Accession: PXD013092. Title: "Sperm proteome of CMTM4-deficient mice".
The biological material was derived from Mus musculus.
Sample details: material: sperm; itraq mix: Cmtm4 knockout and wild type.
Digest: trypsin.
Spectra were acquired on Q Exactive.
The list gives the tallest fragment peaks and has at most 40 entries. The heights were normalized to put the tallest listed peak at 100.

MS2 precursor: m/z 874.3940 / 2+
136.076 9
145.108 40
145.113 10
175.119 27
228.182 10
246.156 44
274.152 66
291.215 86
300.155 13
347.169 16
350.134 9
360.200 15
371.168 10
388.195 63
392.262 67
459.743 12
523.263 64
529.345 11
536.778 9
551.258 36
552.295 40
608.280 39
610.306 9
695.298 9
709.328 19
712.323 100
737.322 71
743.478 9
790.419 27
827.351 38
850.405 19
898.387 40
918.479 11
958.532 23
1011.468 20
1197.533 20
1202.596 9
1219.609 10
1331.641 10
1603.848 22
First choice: [+144.1021]-ENYGELADC[+57.0215]C[+57.0215]TK[+144.1021]
Estimated confidence: confident
Mods: an iTRAQ 4-plex tag on the N-terminus, carbamidomethylation on C9, carbamidomethylation on C10 and an iTRAQ 4-plex tag on K12 | Elemental formula: C66[13C]6H114N18[15N]2O26S2 | Theoretical neutral mass: 1746.7797 Da | Intensity explained: 81% | Backbone bonds with an ion: 11 of 11
Identified fragments:
- imm. Y, 136.076
- tag ion, 145.108
- a1, 246.156
- b1, 274.152
- y1, 291.215
- internal-GEL, 300.155
- internal-YGE, 350.134
- a2, 360.200
- b2-17, 371.168
- b2, 388.195
- y2, 392.262
- a3, 523.263
- b3, 551.258
- y3, 552.295
- b4, 608.280
- y4-17, 695.298
- a5, 709.328
- y4, 712.323
- b5, 737.322
- y5, 827.351
- b6, 850.405
- y6, 898.387
- y7, 1011.468
- y9, 1197.533